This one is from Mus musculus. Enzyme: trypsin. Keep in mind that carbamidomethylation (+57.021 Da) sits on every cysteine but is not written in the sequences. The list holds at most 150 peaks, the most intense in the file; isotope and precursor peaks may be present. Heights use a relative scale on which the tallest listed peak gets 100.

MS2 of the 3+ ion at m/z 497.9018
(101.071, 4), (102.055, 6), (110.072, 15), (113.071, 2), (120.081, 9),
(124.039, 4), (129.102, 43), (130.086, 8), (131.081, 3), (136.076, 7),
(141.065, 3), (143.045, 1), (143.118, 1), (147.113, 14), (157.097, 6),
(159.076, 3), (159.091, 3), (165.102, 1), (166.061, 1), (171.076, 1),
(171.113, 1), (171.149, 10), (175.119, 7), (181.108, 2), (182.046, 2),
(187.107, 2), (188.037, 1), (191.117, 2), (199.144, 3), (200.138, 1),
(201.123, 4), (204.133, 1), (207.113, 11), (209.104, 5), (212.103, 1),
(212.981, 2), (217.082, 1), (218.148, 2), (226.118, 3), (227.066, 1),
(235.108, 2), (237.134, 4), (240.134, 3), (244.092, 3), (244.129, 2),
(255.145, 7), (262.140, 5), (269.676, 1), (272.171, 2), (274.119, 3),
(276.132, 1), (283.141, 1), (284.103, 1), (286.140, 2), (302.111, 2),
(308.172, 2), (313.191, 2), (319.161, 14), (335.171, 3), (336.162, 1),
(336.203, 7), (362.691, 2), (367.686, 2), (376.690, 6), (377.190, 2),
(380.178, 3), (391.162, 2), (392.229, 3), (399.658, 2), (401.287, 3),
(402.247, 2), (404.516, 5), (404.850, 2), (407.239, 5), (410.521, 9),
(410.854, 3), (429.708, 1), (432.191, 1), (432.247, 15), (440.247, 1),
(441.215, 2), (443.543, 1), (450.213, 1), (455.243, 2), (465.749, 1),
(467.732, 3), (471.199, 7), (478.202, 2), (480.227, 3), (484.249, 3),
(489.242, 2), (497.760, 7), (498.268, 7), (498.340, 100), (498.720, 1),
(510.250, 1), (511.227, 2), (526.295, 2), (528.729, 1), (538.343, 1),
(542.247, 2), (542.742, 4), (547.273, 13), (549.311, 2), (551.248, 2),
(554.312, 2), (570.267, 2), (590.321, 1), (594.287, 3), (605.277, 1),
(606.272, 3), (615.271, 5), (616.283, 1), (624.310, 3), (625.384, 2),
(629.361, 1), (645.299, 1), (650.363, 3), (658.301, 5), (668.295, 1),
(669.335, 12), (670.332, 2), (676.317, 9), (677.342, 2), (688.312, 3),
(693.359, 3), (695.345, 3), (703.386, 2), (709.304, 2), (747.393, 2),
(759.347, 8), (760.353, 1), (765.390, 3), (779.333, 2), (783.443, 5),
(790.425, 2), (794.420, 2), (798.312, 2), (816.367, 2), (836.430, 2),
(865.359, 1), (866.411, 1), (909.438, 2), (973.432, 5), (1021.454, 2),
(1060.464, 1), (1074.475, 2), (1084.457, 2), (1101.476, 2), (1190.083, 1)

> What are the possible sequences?
GVSFQDVAGM[Oxidation]HEAK, probability 98%

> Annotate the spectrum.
[(147.11, "y1+ +K"), (218.15, "y2+ +A"), (484.25, "y4+ +HE"), (688.31, "y6+ +GM[Oxidation]"), (759.35, "y7+ +A"), (380.18, "y7++"), (429.71, "y8++ +V"), (973.43, "y9+ +D"), (1101.48, "y10+ +Q"), (551.25, "y10++"), (668.30, "y12++ +SF"), (157.10, "b2+ +GV"), (244.13, "b3+ +S"), (130.09, "y1-NH3+"), (200.14, "y2-H2O+"), (201.12, "y2-NH3+"), (624.31, "y6-CH4SO+"), (695.35, "y7-CH4SO+"), (794.42, "y8-CH4SO+"), (909.44, "y9-CH4SO+"), (1084.46, "y10-NH3+"), (542.25, "y10-H2O++"), (542.74, "y10-NH3++"), (226.12, "b3-H2O+"), (616.28, "b6-H2O+"), (129.10, "a2+"), (286.14, "DVA internal"), (391.16, "FQD internal"), (101.07, "imm Q"), (102.06, "imm E"), (110.07, "imm H"), (120.08, "imm F"), (760.35, "y7+ 13C")]
Likely interfering peptide: VVHAFDM[Oxidation]EDLGDK (3+, m/z 497.90): b2+ 199.14, y2+ 262.14, y3+ 319.16, b3+ 336.20, b4+ 407.24, y4+ 432.25, y5+ 547.27, b6+ 669.34, y6+ 676.32, b7+ 816.37